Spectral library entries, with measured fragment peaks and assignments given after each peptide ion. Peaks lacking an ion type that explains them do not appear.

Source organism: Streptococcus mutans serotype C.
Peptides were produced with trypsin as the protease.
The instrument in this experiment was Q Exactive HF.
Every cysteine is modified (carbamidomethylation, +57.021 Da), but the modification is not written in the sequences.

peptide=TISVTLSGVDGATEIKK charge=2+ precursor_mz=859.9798
1104.595 = 10000 <y11>
187.144 = 9507 <a2>
1017.548 = 7192 <y10>
1318.718 = 7192 <y13>
746.439 = 5039 <y7>
215.139 = 5034 <b2>
1217.666 = 4937 <y12>
284.161 = 4724 <b3-18>
1504.819 = 3674 <y15>
302.171 = 3569 <b3>
129.102 = 3503 <y1-18>
383.230 = 2727 <b4-18>
484.274 = 1202 <b5-18>
388.292 = 1148 <y3>
270.145 = 1082 <SVT-18 internal>
275.208 = 1071 <y2>
288.156 = 1003 <SVT internal>
752.915 = 959 <y15^2>
Match confidence: confident, 99%

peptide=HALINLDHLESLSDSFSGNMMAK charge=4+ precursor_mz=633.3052
738.329 = 10000 <y7>
209.102 = 6069 <b2>
651.291 = 5518 <y6>
622.319 = 4958 <b11^2>
578.807 = 3967 <b10^2>
613.319 = 3838 <b11-18^2>
457.740 = 2871 <b8^2>
777.420 = 2128 <b7>
218.149 = 1991 <y2>
885.400 = 1606 <y8>
779.892 = 1576 <b14^2>
304.173 = 1462 <b3-18>
181.107 = 1433 <a2>
435.271 = 1345 <b4>
322.186 = 1332 <b3>
669.863 = 1193 <b12-18^2>
713.876 = 1096 <b13-17^2>
Match confidence: confident, 99%

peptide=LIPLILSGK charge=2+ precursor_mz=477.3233
86.097 = 10000 <imm L/I>
70.066 = 7798 <imm P>
199.180 = 3601 <a2>
129.102 = 2671 <y1-18>
84.081 = 2290 <imm K-17>
727.471 = 2087 <y7>
364.238 = 2051 <y7^2>
517.334 = 2036 <y5>
183.149 = 1980 <IP-28 internal>
211.144 = 1844 <IP internal>
147.113 = 1423 <y1>
404.249 = 1354 <y4>
130.086 = 1213 <y1-17>
630.417 = 1198 <y6>
324.227 = 1157 <b3>
291.166 = 1100 <y3>
499.324 = 1009 <y5-18>
227.175 = 698 <b2>
204.134 = 398 <y2>
612.405 = 369 <y6-18>
437.312 = 264 <b4>
409.315 = 202 <a4>
524.344 = 193 <PLILS internal>
Match confidence: confident, 99%

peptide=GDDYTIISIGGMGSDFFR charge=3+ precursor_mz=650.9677
973.420 = 10000 <y9>
728.333 = 6777 <y6>
469.254 = 3333 <y3>
173.128 = 2759 <IS-28 internal>
916.403 = 2566 <y8>
136.076 = 2417 <imm Y>
175.119 = 1802 <y1>
201.124 = 1519 <IS internal>
647.259 = 1469 <b6-18>
1173.523 = 1406 <y11>
671.311 = 900 <y5>
584.278 = 895 <y4>
859.375 = 790 <y7>
288.082 = 596 <b3>
534.180 = 527 <b5-18>
1086.488 = 525 <y10>
Match confidence: confident, 99%